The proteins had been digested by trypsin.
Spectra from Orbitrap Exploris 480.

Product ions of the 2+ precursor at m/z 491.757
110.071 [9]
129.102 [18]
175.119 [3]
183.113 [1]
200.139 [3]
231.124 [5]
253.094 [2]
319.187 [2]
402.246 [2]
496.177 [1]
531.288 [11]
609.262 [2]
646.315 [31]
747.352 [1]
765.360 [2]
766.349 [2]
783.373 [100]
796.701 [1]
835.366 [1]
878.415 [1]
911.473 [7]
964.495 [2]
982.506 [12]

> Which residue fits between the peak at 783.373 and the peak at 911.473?
Gap 128.100: lysine (K), residue mass 128.095.

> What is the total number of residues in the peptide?
The peptide has 8 residues.

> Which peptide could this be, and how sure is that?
{"AKHDENIR": "99%"}

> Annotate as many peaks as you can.
ion	m/z
y1	175.12
y3	402.25
y4	531.29
y5	646.32
y6	783.37
y7	911.47
b2	200.14
y6-18	765.36
y6-17	766.35
b2-17	183.11
b3-18	319.19
precursor	982.51
internal HD	253.09
internal HDEN	496.18
H immonium	110.07